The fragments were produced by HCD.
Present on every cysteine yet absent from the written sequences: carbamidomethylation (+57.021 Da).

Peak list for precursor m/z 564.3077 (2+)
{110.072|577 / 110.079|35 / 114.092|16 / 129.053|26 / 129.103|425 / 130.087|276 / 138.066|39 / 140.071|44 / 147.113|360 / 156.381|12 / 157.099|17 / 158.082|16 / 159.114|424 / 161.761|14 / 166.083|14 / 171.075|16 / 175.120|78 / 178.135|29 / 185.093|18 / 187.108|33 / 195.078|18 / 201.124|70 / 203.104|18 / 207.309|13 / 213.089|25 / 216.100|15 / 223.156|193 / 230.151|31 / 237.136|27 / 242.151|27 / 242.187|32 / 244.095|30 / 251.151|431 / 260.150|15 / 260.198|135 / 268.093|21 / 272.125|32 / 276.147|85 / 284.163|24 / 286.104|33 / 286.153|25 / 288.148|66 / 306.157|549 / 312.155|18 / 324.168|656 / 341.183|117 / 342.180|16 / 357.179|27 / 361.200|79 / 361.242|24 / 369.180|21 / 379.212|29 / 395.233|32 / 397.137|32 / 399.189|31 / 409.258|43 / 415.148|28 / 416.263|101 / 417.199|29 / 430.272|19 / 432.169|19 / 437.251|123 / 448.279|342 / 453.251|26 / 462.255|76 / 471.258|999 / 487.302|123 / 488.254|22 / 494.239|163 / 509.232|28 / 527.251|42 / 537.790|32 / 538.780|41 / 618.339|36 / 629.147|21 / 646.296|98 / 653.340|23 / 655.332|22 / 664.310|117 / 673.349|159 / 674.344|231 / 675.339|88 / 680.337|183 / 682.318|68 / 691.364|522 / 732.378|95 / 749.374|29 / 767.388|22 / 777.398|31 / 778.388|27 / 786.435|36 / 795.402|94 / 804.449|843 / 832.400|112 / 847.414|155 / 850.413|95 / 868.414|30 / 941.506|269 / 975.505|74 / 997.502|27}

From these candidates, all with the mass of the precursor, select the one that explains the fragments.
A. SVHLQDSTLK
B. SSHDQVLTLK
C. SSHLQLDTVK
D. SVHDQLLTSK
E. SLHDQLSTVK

A, that is, SVHLQDSTLK.

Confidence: 0.99
Peak assignments:
ion	m/z
y1	147.113
y2	260.198
y3	361.242
y4	448.279
y6	691.364
y7	804.449
y8	941.506
y8(2+)	471.258
b2	187.108
b3	324.168
b4	437.251
b6	680.337
b8	868.414
y1-18	129.103
y1-17	130.087
y2-18	242.187
y4-18	430.272
y6-18	673.349
y6-17	674.344
y7-18	786.435
y8-18(2+)	462.255
b3-18	306.157
b8-18	850.413
a2	159.114
a4	409.258
internal-QD-28	216.100
internal-HL-28	223.156
internal-VH	237.136
internal-LQ	242.151
internal-QD	244.095
internal-HL	251.151
internal-LQD	357.179
internal-HLQ	379.212
internal-DSTL	417.199
internal-HLQD	494.239
immonium H	110.072